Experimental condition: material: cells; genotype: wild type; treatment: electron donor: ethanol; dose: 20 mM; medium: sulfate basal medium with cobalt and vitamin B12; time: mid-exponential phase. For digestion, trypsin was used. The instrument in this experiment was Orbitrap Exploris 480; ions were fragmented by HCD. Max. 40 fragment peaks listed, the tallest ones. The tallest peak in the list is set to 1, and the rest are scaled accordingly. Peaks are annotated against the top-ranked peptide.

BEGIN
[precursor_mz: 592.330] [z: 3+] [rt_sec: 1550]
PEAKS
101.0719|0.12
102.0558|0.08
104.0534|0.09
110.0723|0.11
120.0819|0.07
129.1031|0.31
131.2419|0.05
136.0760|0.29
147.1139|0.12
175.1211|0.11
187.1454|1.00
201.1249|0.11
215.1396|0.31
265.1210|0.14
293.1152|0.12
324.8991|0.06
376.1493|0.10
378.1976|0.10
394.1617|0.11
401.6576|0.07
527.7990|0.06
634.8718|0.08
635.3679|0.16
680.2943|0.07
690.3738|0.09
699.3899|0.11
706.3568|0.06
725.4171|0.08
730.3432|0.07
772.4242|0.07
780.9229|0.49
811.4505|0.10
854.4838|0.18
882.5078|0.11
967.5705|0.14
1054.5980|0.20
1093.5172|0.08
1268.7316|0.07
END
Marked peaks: [(147.1139, "y1"), (725.4171, "y6"), (854.4838, "y7"), (967.5705, "y8"), (1054.5980, "y9"), (527.7990, "y9++"), (1268.7316, "y11"), (634.8718, "y11++"), (699.3899, "y12++"), (780.9229, "y13++"), (215.1396, "b2"), (378.1976, "b3"), (129.1031, "y1-H2O"), (690.3738, "y12-H2O++"), (772.4242, "y13-NH3++"), (187.1454, "a2"), (201.1249, "internal LS"), (265.1210, "internal YE-CO"), (293.1152, "internal YE"), (394.1617, "internal YET"), (102.0558, "imm. E"), (110.0723, "imm. H"), (136.0760, "imm. Y")]
Shortlist:
1. TLYETLSLEEKAHLK (0.99)
PTMs: none | Calculated monoisotopic mass: 1773.9513 Da | Intensity explained: 77% | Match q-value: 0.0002 | Protein match: Sulfurtransferase (C3Y92_12190, A0A4P6HRK8) | Order not shown by the fragments: T1-L2, T5-L6, E10-L14